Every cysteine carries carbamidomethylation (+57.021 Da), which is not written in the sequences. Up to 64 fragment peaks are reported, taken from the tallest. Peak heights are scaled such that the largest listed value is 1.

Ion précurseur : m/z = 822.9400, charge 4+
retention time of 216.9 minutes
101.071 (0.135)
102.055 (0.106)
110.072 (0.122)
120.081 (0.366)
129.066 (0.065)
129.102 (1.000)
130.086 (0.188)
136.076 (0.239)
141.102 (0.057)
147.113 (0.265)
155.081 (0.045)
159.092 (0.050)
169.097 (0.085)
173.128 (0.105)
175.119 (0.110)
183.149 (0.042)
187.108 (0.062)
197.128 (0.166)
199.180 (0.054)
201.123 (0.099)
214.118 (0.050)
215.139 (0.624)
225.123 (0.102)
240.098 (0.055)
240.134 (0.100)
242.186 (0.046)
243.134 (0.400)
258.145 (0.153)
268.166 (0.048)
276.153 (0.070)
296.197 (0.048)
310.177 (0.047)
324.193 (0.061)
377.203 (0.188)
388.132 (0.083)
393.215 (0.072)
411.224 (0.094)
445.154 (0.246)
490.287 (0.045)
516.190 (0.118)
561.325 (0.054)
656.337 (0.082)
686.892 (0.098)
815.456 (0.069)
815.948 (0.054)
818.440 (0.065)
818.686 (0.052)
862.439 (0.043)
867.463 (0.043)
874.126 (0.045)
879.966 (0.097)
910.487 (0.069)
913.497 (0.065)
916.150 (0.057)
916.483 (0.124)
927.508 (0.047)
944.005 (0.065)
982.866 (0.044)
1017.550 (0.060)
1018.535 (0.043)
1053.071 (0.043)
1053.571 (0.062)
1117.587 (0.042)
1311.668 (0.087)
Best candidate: ELVSLKQEQQ[+0.9840]AFKEAADTERLALQALTEK
Reliability: moderate, 75%
Other possibilities: ELVSLKQEQ[+0.9840]QAFKEAADTERLALQALTEK [very weak, 10%]; ELVSLKQEQQAFKEAADTERLALQALTEK at M+1 [very weak, 5%]; ELVSLKQ[+0.9840]EQQAFKEAADTERLALQALTEK [very weak, 5%]
Precursor neutral mass: 3287.731 Da
Peak assignments for the leading candidate: y1 = 147.113, y2 = 276.153, y3 = 377.203, y4 = 490.287, y5 = 561.325, y12²⁺ = 686.892, y15²⁺ = 815.456, y16²⁺ = 879.966, y17²⁺ = 944.005, y18²⁺ = 1017.550, y19²⁺ = 1053.071, y20²⁺ = 1117.587, y24³⁺ = 916.483, b2 = 243.134, b8 = 927.508, b23³⁺ = 867.463, y1-H2O = 129.102, y1-NH3 = 130.086, y2-H2O = 258.145, b2-H2O = 225.123, b3-H2O = 324.193, b4-H2O = 411.224, b8-NH3 = 910.487, a1 = 102.055, a2 = 215.139, p-H2O⁴⁺ = 818.440, p-NH3⁴⁺ = 818.686, int. VS-H2O = 169.097, int. SL-CO = 173.128, int. VS = 187.108, int. SL = 201.123, int. LK = 242.186, imm Q = 101.071, imm F = 120.081, y19²⁺ 13C = 1053.571

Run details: Sample from Homo sapiens. Sample conditions: material: peripheral blood mononuclear cells; treatment: inflammatory stimulation; extract: nuclear proteins; method: Q Exactive LC-MS/MS. Peptides were produced with trypsin as the protease. The technique used to fragment the peptides was HCD.